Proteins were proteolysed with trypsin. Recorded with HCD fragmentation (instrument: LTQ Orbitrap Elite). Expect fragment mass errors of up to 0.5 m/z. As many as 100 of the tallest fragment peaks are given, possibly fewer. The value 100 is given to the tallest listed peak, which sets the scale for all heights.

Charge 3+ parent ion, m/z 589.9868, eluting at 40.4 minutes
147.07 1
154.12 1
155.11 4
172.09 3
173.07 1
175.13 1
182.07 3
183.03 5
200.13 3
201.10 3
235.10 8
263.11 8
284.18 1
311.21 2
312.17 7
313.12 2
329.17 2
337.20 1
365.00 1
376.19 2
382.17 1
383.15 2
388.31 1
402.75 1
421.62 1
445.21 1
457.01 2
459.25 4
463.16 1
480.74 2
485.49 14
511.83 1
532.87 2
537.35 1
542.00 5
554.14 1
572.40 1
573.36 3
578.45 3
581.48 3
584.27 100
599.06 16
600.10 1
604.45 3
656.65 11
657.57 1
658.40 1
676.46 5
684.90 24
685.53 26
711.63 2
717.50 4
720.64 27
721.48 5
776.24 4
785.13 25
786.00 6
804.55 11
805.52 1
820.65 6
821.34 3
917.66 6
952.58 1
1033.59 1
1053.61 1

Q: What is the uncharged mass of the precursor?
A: Neutral mass: 1766.939 Da; formula: (m/z − 1.00728) × 3.

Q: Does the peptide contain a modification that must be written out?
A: The answer is no.

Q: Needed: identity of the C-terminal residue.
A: R, that is, arginine.

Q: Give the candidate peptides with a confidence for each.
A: QAEAGDNIGALLRGVQR
Reliability: 99%

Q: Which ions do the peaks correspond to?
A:
ion	m/z
a2	172.09
b2-H2O	182.07
b2-NH3	183.03
b2	200.13
b3-NH3	312.17
y4	459.25
y14+++	480.74
y9++	485.49
y10++	542.00
prec-H2O+++	584.27
y11++	599.06
y12++	656.65
y13++	684.90
y14++	720.64
y15++	785.13
y16++	820.65

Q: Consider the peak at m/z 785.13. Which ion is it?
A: m/z 785.13 corresponds to y15++, i.e. the last 15 residues (EAGDNIGALLRGVQR), charge 2+.